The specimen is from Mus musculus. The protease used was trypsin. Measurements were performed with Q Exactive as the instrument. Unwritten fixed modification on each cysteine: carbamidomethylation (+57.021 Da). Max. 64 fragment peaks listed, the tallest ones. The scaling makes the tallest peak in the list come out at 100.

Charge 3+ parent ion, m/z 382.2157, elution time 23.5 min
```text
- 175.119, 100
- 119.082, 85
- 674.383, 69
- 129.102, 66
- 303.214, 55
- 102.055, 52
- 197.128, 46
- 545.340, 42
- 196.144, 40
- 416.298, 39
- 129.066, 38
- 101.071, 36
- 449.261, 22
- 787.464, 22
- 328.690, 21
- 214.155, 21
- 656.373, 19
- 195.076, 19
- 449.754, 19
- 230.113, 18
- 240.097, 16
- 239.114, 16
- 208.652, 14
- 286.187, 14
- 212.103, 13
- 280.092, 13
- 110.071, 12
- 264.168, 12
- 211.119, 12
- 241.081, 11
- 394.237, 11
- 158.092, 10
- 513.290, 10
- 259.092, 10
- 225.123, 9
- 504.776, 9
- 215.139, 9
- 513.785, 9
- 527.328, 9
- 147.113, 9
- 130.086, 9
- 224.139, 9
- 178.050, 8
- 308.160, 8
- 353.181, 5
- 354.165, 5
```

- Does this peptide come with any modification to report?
  No, there is none to report.

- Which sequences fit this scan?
  TQQIEELKR (prob. 0.85); else TQQLEELKR (prob. 0.15)

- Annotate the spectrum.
  101.071: Q immonium
102.055: E immonium
158.092: y1-NH3
175.119: y1
208.652: y3++
212.103: b2-H2O
230.113: b2
241.081: internal EE-H2O
259.092: internal EE
264.168: y4-H2O++
286.187: y2-NH3
303.214: y2
328.690: y5-H2O++
394.237: y6++
416.298: y3
449.261: y7-H2O++
449.754: y7-NH3++
513.290: y8-H2O++
513.785: y8-NH3++
527.328: y4-H2O
545.340: y4
656.373: y5-H2O
674.383: y5
787.464: y6

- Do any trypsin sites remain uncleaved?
  1, namely after K8.

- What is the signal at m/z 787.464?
  The ion y6 gives the peak at m/z 787.464; it corresponds to the last 6 residues (IEELKR), charge 1+.

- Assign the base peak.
  Assignment for m/z 175.119: y1, i.e. the last residue (R), charge 1+.

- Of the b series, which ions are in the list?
  b2.